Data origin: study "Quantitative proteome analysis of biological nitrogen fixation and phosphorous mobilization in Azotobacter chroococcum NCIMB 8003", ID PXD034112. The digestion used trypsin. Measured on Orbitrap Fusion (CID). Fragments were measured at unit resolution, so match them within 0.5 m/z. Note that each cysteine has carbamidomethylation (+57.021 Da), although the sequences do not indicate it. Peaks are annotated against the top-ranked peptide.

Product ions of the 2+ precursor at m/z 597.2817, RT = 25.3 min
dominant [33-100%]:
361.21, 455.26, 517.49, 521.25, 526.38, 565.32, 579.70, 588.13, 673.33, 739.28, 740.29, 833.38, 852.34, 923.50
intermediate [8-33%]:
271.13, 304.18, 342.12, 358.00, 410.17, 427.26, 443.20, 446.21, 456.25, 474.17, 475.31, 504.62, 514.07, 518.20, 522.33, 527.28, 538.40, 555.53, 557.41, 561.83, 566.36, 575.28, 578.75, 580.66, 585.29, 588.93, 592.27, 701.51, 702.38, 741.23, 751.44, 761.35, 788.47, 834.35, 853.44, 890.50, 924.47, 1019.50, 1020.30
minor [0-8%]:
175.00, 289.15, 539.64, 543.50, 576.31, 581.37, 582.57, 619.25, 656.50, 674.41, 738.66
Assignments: 175.00 -> y_1 +R; 304.18 -> y_2 +E; 361.21 -> y_3 +G; 521.25 -> y_4 +C; 592.27 -> y_5 +A; 739.28 -> y_6 +M[Oxidation]; 852.34 -> y_7 +L; 923.50 -> y_8 +A; 526.38 -> y_9^2 +Q; 561.83 -> y_10^2 +A; 271.13 -> b_3 +AAQ; 342.12 -> b_4 +A; 455.26 -> b_5 +L; 673.33 -> b_7 +M[Oxidation]A; 833.38 -> b_8 +C; 890.50 -> b_9 +G; 1019.50 -> b_10 +E; 575.28 -> y_5-17; 585.29 -> b_6-17; 656.50 -> b_7-17; 588.13 -> precursor-18^2; 456.25 -> b_5 13C; 522.33 -> y_4 13C; 674.41 -> b_7 13C; 740.29 -> y_6 13C; 853.44 -> y_7 13C; 924.47 -> y_8 13C; 1020.30 -> b_10 13C
Best match: AAQALM[Oxidation]ACGER
Chance of being right: 99%
Lower-ranked matches: none close
Modified residues: oxidation on M6; Molecular formula: C46H80N16O17S2; Theoretical neutral mass: 1192.5329 Da; Order not shown by the fragments: none